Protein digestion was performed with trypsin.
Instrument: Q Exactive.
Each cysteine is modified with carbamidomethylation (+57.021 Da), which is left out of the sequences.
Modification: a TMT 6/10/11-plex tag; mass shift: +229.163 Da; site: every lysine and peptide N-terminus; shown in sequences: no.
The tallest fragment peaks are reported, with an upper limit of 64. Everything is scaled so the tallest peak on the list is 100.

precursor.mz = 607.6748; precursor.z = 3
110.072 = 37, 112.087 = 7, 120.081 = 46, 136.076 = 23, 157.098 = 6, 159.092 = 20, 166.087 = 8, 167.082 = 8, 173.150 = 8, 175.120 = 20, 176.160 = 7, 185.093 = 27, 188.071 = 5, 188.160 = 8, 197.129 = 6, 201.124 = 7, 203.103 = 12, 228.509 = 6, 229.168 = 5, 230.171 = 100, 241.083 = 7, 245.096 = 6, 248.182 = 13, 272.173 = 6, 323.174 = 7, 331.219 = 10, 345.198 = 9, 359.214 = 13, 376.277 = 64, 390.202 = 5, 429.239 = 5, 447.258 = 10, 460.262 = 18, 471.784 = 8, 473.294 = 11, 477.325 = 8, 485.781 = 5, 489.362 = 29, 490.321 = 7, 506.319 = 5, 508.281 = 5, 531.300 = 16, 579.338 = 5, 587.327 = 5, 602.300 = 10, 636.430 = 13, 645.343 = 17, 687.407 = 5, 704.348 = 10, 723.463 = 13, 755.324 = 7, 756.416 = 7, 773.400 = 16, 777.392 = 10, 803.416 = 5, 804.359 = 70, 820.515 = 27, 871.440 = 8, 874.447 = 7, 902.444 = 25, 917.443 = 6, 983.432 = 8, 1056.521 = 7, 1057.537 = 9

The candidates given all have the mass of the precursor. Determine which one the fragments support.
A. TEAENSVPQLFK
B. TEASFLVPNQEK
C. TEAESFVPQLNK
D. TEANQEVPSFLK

The answer is D. Matches (b and y ions) = 6 for A, 4 for B, 5 for C and 11 for D.

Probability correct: 99%
Ion assignments:
- imm(F), 120.081
- cleaved tag, 230.171
- b1, 331.219
- y1, 376.277
- b2, 460.262
- y2, 489.362
- b3, 531.300
- y3, 636.430
- b4, 645.343
- y4, 723.463
- b5, 773.400
- y5, 820.515
- a6, 874.447
- b6, 902.444